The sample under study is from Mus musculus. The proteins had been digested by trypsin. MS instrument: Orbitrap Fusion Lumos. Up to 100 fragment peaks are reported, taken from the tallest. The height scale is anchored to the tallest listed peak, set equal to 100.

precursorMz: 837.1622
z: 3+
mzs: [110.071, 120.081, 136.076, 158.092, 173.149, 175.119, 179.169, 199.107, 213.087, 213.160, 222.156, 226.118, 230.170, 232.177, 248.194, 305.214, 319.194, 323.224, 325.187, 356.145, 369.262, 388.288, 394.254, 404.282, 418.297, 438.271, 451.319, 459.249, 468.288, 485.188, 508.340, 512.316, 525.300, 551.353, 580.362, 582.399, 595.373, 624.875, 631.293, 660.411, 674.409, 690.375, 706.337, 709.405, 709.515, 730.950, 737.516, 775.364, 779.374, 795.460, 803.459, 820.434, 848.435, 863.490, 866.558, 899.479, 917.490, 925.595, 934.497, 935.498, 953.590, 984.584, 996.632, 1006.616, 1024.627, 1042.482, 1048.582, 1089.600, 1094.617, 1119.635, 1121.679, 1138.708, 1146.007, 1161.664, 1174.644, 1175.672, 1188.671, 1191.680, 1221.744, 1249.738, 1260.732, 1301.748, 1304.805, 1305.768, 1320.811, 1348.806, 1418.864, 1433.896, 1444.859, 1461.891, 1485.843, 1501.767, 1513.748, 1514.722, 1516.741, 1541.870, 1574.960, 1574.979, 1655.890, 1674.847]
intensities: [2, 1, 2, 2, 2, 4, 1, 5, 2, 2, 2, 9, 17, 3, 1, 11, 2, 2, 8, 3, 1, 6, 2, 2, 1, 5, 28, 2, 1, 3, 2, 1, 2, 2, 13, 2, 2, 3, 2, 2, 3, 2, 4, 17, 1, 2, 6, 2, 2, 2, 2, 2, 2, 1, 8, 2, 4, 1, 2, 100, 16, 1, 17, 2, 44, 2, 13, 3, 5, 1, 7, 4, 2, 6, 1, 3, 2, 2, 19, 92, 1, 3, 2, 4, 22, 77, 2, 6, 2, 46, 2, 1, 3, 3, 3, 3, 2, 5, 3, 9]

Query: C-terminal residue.
Lysine, K.

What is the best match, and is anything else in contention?
[TMTpro]-K[TMTpro]ESAPQVLLPEEEK[TMTpro]
Chance of being right: 0.99

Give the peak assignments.
213.160: int(VL) | 226.118: int(PQ) | 305.214: cleaved tag | 325.187: int(PQV) | 356.145: int(PEE) | 369.262: b1++ | 438.271: int(PQVL) | 451.319: y1 | 459.249: y5-H2O++ | 485.188: int(PEEE) | 551.353: int(PQVLL) | 580.362: y2 | 709.405: y3 | 709.515: a1 | 737.516: b1 | 820.434: y4-H2O | 866.558: b2 | 917.490: y5-H2O | 925.595: a3 | 935.498: y5 | 953.590: b3 | 996.632: a4 | 1006.616: b4-H2O | 1024.627: b4 | 1048.582: y6 | 1121.679: b5 | 1161.664: y7 | 1221.744: a6 | 1249.738: b6 | 1260.732: y8 | 1320.811: a7 | 1348.806: b7 | 1433.896: a8 | 1444.859: b8-NH3 | 1461.891: b8 | 1485.843: y10 | 1574.979: b9

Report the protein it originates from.
Rho guanine nucleotide exchange factor 7 (Arhgef7, Q9ES28), residues 774 to 787.

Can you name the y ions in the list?
y1, y2, y3, y5, y6, y7, y8 and y10.